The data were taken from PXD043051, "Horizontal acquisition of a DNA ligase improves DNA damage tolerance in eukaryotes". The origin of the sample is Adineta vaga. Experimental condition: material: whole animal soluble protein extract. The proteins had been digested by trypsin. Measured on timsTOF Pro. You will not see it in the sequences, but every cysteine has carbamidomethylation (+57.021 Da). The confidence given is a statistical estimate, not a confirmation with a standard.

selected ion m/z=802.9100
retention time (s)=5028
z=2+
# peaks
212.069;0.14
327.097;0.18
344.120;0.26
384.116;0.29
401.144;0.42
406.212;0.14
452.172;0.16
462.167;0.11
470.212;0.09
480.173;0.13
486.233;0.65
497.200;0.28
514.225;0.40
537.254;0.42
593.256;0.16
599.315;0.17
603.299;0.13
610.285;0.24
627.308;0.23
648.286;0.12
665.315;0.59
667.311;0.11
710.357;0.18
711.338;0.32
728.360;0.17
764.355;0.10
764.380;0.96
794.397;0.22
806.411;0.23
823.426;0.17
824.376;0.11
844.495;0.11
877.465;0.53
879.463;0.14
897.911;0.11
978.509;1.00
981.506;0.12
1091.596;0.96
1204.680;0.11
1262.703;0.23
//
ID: NNDGILTIVQMMQK (confident, 99%)
Mods: none
Elemental formula: C67H117N19O22S2
Share of listed intensity explained: 82%
Bond coverage: 9 of 13
Residues the ladder does not order: N1-D3, M12-K14
Marked peaks: 978.509: y8, 1091.596: y9, 764.380: y6, 486.233: a5, 665.315: y5, 877.465: y7, 537.254: y4, 401.144: b4, 514.225: b5, 711.338: b7-NH3, 384.116: b4-NH3, 497.200: b5-NH3, 344.120: b3, 610.285: b6-NH3, 627.308: b6, 794.397: prec-NH3^2, 710.357: b7-H2O, 327.097: b3-NH3, 728.360: b7, 823.426: b8-H2O, 599.315: a6, 406.212: y3, 212.069: b2-NH3, 648.286: y5-NH3, 1204.680: y10